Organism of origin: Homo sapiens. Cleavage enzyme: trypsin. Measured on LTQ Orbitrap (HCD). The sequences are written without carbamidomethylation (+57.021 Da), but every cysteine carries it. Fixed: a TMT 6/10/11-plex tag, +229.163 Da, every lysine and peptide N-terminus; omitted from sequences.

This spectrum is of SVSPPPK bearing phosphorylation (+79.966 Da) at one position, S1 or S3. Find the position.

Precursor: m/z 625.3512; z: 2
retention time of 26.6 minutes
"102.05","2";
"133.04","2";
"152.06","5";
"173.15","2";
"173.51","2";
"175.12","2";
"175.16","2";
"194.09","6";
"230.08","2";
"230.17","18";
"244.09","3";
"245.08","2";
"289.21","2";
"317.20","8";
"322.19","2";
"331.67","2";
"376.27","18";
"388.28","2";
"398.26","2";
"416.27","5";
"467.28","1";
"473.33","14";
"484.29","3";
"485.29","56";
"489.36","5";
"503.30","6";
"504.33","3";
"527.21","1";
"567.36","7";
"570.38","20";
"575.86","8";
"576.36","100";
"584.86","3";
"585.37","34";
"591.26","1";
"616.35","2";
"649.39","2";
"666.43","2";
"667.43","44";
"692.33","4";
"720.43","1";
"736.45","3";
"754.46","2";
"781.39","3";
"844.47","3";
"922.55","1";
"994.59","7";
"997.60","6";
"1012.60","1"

The location is S3: SVS(ph)PPPK. b1 at 317.20 and b2 at 416.27 can be explained by S3 but not by S1.

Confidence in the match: confident, 99%
Assignments: 230.17 whole tag; 289.21 a1; 317.20 b1; 376.27 y1; 388.28 a2; 398.26 b2-H2O; 416.27 b2; 473.33 y2; 485.29 b3-H3PO4; 570.38 y3; 576.36 precursor-H3PO4++; 616.35 precursor-H2O++; 667.43 y4; 736.45 y5-H3PO4